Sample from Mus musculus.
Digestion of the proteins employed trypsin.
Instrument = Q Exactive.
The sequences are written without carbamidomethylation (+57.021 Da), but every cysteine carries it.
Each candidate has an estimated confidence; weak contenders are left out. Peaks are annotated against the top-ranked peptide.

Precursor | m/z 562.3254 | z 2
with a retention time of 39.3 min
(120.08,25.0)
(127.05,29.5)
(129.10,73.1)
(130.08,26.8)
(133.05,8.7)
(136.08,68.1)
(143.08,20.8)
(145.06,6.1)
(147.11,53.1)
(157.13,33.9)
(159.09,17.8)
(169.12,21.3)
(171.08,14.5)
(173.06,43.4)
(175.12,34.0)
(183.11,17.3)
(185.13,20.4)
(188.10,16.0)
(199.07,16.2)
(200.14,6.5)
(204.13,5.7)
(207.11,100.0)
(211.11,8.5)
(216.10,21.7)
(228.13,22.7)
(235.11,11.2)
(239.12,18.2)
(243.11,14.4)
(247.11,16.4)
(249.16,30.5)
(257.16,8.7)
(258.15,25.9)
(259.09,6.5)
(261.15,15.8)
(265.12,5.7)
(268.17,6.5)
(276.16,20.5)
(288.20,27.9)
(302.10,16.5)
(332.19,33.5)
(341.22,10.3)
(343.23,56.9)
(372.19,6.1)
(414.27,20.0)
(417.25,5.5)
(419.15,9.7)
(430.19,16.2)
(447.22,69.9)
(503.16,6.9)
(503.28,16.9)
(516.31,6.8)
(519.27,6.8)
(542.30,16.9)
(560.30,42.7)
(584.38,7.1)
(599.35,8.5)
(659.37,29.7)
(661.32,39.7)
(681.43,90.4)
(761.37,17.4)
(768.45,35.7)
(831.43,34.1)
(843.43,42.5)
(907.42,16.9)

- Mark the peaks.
  m/z 147.11: y1
m/z 343.23: y3
m/z 414.27: y4
m/z 584.38: y6
m/z 681.43: y7
m/z 341.22: y7^2+
m/z 768.45: y8
m/z 228.13: b2
m/z 129.10: y1-H2O
m/z 211.11: b2-NH3
m/z 200.14: a2

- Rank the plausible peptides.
  LNQSPGLAPVK
Certainty: almost certain

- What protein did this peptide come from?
  Activity-dependent neuroprotector homeobox protein (Adnp, Q9Z103), residues 705 to 715.